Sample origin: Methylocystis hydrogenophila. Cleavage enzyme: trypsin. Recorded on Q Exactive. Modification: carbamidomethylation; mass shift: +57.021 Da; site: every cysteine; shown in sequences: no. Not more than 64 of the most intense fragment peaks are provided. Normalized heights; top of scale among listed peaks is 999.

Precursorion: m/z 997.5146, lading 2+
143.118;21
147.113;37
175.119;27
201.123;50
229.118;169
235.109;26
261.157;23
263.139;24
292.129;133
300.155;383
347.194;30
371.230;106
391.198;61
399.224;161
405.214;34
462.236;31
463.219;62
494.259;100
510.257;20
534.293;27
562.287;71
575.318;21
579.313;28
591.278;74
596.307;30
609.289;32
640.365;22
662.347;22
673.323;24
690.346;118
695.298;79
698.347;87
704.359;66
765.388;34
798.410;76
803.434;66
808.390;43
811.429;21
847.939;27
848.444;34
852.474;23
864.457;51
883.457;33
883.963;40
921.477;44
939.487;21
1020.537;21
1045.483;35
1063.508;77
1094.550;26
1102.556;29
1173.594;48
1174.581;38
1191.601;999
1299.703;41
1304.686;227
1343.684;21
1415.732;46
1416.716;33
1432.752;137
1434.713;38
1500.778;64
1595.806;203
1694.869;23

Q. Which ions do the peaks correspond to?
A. 147.11 y1 +K | 347.19 y3 +AE | 494.26 y4 +F | 609.29 y5 +D | 765.39 y6 +R | 864.46 y7 +V | 1094.55 y9 +TE | 1191.60 y10 +P | 596.31 y10++ | 1304.69 y11 +I | 1432.75 y12 +Q | 1595.81 y13 +Y | 798.41 y13++ | 1694.87 y14 +V | 847.94 y14++ | 883.46 y15++ +A | 229.12 b2 +VE | 300.16 b3 +A | 399.22 b4 +V | 562.29 b5 +Y | 690.35 b6 +Q | 803.43 b7 +I | 1500.78 b13 | 591.28 y5-H2O | 1173.59 y10-H2O | 1174.58 y10-NH3 | 673.32 b6-NH3 | 201.12 a2 | 371.23 a4 | 534.29 a5 | 662.35 a6 | 263.14 internal-VY | 292.13 internal-YQ | 391.20 internal-VYQ | 405.21 internal-YQI | 462.24 internal-AVYQ | 463.22 internal-EAVY | 698.35 internal-PTEVRD | 848.44 y14++ 13C | 883.96 y15++ 13C

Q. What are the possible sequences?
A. VEAVYQIPTEVRDFAEK (99%)

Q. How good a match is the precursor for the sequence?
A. Calc. m/z 997.5151, error -0.5 ppm.